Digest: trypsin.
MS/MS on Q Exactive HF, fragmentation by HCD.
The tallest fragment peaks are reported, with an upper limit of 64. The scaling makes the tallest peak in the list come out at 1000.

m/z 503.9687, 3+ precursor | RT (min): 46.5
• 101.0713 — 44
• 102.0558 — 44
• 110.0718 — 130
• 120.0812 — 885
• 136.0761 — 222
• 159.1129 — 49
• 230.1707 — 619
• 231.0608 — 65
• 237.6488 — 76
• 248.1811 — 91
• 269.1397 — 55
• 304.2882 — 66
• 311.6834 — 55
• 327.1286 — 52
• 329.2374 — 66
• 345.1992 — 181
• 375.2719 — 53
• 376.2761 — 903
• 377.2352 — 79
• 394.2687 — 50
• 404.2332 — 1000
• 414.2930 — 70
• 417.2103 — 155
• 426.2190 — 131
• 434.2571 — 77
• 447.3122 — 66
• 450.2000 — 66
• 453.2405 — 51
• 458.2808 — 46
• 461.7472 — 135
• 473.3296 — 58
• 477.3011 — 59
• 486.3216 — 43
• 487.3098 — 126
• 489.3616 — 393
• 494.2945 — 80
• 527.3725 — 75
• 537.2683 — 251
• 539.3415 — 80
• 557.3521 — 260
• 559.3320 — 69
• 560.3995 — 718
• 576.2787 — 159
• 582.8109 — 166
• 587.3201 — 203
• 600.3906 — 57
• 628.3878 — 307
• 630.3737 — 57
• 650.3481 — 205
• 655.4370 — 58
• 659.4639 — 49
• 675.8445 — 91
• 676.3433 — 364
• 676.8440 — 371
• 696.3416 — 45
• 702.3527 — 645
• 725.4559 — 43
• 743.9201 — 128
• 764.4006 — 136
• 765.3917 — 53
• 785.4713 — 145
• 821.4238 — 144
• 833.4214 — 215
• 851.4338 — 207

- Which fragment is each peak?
  376.2761 y1, 489.3616 y2, 560.3995 y3, 659.4639 y4, 487.3098 y7^2+, 377.2352 b1, 537.2683 b2, 650.3481 b3, 764.4006 b4, 851.4338 b5, 833.4214 b5-H2O, 120.0812 immonium F, 230.1707 whole tag

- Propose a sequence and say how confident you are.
  (tmt)-FC(cam)INSVALK(tmt), firm

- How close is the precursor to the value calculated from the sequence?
  From the calculated m/z, 503.9670, an error of +3.4 ppm follows.

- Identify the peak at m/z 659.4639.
  m/z 659.4639 = y4; the last 4 residues (VALK), charge 1+.

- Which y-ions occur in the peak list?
  y1, y2, y3, y4 and y7.